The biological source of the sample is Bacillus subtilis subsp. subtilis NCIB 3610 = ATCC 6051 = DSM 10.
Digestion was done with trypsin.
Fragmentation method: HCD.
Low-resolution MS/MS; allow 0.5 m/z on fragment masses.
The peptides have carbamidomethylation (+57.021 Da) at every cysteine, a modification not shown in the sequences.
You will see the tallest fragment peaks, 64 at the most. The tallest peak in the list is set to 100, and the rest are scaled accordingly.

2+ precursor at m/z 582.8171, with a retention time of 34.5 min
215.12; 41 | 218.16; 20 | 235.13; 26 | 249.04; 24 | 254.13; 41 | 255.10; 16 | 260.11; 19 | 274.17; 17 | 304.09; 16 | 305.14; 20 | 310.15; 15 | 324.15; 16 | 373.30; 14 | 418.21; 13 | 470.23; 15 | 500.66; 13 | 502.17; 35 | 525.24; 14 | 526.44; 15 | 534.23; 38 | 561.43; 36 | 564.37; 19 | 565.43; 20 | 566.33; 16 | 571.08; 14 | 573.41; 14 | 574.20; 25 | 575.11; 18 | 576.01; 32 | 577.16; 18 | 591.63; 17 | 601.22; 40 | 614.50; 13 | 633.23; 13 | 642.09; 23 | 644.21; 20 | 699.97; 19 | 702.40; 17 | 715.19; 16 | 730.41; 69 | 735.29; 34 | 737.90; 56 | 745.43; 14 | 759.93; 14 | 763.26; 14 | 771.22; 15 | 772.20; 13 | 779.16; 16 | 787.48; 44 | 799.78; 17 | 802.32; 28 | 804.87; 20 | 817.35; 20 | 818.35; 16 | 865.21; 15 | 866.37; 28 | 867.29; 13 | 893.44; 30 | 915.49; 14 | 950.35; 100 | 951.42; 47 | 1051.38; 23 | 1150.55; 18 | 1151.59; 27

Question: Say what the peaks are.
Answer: 274.17: y2+; 373.30: y3+; 502.17: y4+; 601.22: y5+; 730.41: y6+; 893.44: y7+; 950.35: y8+; 1051.38: y9+; 526.44: y9++; 215.12: b2+; 254.13: b3-H2O+; 951.42: y8+ isotope

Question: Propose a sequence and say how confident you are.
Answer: LTGYEVEVVR
Estimated probability: 99%
Not ruled out: -

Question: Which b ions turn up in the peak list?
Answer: b2.